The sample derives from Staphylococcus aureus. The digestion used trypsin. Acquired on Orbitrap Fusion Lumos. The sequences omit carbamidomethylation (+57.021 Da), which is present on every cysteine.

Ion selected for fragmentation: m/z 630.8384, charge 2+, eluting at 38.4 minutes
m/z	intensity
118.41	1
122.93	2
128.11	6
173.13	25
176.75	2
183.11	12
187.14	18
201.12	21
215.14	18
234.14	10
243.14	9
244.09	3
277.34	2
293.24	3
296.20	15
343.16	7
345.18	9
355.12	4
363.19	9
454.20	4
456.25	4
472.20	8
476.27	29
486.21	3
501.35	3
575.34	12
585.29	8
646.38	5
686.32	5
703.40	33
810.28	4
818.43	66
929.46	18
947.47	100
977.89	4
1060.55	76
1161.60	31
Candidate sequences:
#1 VTLEN(+0.98)GAVLESK [0.99]
Theoretical neutral mass: 1259.6609 Da
Mass error: +1.1 ppm
Intensity explained: 89%
Bonds covered: 10 of 11
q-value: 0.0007
Organism: Staphylococcus aureus
Neutral mass: 1259.662 Da
Residues the ladder does not order: S11-K12
Annotated peaks:
| m/z | ion |
|---|---|
| 234.14 | y2 |
| 363.19 | y3 |
| 476.27 | y4 |
| 575.34 | y5 |
| 646.38 | y6 |
| 703.40 | y7 |
| 818.43 | y8 |
| 947.47 | y9 |
| 1060.55 | y10 |
| 1161.60 | y11 |
| 201.12 | b2 |
| 345.18 | y3-H2O |
| 929.46 | y9-H2O |
| 183.11 | b2-H2O |
| 296.20 | b3-H2O |
| 173.13 | a2 |
| 187.14 | TL-CO internal |
| 215.14 | TL internal |
| 243.14 | LE internal |
| 244.09 | N(+0.98)GA internal |
| 343.16 | N(+0.98)GAV internal |